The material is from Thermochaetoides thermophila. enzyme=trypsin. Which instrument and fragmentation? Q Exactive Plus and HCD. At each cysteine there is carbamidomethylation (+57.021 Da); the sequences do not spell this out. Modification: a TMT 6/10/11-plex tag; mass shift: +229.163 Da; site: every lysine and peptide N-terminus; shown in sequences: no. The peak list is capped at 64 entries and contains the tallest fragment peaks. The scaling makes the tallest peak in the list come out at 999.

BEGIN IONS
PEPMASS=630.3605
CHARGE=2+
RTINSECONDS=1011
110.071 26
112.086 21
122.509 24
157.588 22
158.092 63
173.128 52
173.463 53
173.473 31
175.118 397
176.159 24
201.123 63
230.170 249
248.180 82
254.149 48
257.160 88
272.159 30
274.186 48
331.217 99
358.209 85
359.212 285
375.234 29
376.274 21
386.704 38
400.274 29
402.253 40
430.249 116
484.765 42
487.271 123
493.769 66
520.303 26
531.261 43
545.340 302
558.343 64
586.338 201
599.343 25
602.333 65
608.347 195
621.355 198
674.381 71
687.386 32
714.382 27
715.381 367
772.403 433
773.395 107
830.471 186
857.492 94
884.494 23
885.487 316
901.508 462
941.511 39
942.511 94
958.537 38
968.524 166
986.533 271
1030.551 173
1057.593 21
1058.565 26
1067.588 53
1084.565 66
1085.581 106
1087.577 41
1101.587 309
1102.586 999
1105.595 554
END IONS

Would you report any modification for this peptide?
Nope.

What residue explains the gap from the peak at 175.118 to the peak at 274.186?
The difference is 99.068, which corresponds to valine (V), residue mass 99.068.

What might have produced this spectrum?
EAGVEGLTVR [0.99]

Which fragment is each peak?
175.12: y(1) +R, 274.19: y(2) +V, 375.23: y(3) +T, 545.34: y(5) +GL, 674.38: y(6) +E, 830.47: y(8) +GV, 901.51: y(9) +A, 359.21: b(1) +E, 430.25: b(2) +A, 487.27: b(3) +G, 586.34: b(4) +V, 715.38: b(5) +E, 772.40: b(6) +G, 885.49: b(7) +L, 986.53: b(8) +T, 158.09: y(1)-NH3, 257.16: y(2)-NH3, 358.21: y(3)-NH3, 968.52: b(8)-H2O, 1067.59: b(9)-H2O, 331.22: a(1), 402.25: a(2), 558.34: a(4), 687.39: a(5), 857.49: a(7), 958.54: a(8), 621.36: precursor-H2O²⁺, 173.13: int(TV-CO), 201.12: int(TV), 254.15: int(GLT-H2O), 272.16: int(GLT), 112.09: imm(R-NH3), 230.17: whole tag

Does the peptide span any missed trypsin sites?
Zero.